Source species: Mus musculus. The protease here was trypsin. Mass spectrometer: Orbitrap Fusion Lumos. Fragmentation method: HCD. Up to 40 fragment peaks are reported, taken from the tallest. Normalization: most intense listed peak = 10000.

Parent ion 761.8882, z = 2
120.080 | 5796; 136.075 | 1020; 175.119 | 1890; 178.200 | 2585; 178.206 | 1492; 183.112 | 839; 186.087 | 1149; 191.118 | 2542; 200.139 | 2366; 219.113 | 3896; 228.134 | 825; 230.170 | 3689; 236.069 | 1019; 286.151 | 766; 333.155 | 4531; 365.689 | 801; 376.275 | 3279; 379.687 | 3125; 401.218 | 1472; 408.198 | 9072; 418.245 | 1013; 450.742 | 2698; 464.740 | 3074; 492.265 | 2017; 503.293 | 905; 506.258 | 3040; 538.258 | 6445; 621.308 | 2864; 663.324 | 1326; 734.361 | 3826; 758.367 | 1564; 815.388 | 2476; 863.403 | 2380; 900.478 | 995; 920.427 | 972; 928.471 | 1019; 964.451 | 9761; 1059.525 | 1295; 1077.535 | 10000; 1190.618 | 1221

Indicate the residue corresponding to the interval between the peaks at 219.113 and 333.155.
For a gap of 114.042, the match is asparagine (N), with residue mass 114.043.

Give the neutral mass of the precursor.
The expression (m/z − 1.00728) × 2 evaluates to 1521.762 Da.

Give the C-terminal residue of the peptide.
Arginine, symbol R.

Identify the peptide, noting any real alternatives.
FANILTEAC(cam)SLQR
Chance of being right: 99%

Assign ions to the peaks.
y9 1077.54
y8 964.45
imm. F 120.08
b3 333.16
b2 219.11
y6 734.36
a2 191.12
y7 863.40
int(NI-CO) 200.14
y1 175.12
y5 663.32
y9-H2O 1059.53
y10 1190.62
int(AN) 186.09
y4 503.29
int(NI) 228.13
y2-NH3 286.15

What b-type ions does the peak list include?
b2 and b3.

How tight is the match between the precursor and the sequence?
Taking 761.8878 as the calculated m/z, the error equals +0.6 ppm.

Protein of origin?
Acyl-coenzyme A synthetase ACSM3, mitochondrial (Acsm3, Q3UNX5), residues 101 to 113.

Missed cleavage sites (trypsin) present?
None were missed.